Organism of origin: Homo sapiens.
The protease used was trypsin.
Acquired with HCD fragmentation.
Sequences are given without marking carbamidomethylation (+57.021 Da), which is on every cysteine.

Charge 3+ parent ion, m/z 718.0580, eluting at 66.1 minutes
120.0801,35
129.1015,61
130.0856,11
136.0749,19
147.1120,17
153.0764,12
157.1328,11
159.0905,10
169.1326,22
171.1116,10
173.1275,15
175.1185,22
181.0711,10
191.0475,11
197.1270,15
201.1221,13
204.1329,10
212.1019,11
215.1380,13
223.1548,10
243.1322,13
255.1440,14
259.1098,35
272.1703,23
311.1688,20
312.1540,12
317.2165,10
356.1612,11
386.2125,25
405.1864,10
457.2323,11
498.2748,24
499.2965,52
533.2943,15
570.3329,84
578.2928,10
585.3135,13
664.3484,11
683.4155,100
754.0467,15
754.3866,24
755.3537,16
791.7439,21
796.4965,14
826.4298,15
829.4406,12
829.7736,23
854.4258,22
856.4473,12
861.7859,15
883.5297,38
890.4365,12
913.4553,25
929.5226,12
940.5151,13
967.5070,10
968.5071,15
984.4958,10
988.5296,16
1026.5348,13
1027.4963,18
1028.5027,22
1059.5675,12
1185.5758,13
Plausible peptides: {"[Carbamyl]-APVLSKDSADIESILALNPR": "99%"}
Mods: carbamylation on the N-terminus
Chemical formula: C93H158N26O32
Monoisotopic mass: 2151.1535 Da
Precursor mass error: -0.6 ppm
Explained intensity: 38%
Bonds covered: 11 of 19
Protein's organism: Homo sapiens
Annotation: 175.1185 -> y1; 212.1019 -> b2; 255.1440 -> y2-NH3; 272.1703 -> y2; 311.1688 -> b3; 386.2125 -> y3; 498.2748 -> y9-NH3++; 499.2965 -> y4; 570.3329 -> y5; 683.4155 -> y6; 796.4965 -> y7; 856.4473 -> y16-NH3++; 883.5297 -> y8; 1027.4963 -> b10; 1028.5027 -> b10 13C